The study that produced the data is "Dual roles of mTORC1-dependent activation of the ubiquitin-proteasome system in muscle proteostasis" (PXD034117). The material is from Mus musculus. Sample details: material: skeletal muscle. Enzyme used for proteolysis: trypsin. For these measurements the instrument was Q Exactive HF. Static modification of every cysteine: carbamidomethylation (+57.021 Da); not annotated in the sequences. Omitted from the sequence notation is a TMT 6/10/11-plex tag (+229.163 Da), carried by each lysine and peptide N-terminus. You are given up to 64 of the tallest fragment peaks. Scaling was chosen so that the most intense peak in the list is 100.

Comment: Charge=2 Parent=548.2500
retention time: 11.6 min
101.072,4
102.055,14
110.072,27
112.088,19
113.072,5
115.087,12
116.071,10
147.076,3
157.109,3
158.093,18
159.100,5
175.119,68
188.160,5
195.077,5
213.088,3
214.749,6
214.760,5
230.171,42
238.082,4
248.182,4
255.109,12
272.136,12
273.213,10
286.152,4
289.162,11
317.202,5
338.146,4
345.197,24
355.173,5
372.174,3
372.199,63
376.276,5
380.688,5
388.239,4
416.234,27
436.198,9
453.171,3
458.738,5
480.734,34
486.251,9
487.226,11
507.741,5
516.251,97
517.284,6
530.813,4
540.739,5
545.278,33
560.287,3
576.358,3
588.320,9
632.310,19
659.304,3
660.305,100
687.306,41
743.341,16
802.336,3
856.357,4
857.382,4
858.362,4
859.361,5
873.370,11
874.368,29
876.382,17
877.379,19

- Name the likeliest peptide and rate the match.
  DAEDM[Oxidation]NR
Est. probability: 0.90
Alternative assignments: none

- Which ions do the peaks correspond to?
  175.119 is y1, 289.162 is y2, 436.198 is y3, 345.197 is b1, 416.234 is b2, 545.278 is b3, 660.305 is b4, 157.109 is y1-H2O, 158.093 is y1-NH3, 272.136 is y2-NH3, 372.199 is y3-CH4SO, 487.226 is y4-CH4SO, 687.306 is y6-CH4SO, 743.341 is b5-CH4SO, 857.382 is b6-CH4SO, 317.202 is a1, 388.239 is a2, 517.284 is a3, 632.310 is a4, 516.251 is precursor-CH4SO++, 102.055 is imm. E, 112.088 is imm. R-NH3, 230.171 is cleaved tag

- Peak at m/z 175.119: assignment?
  The ion y1 accounts for m/z 175.119: the last residue (R), charge 1+.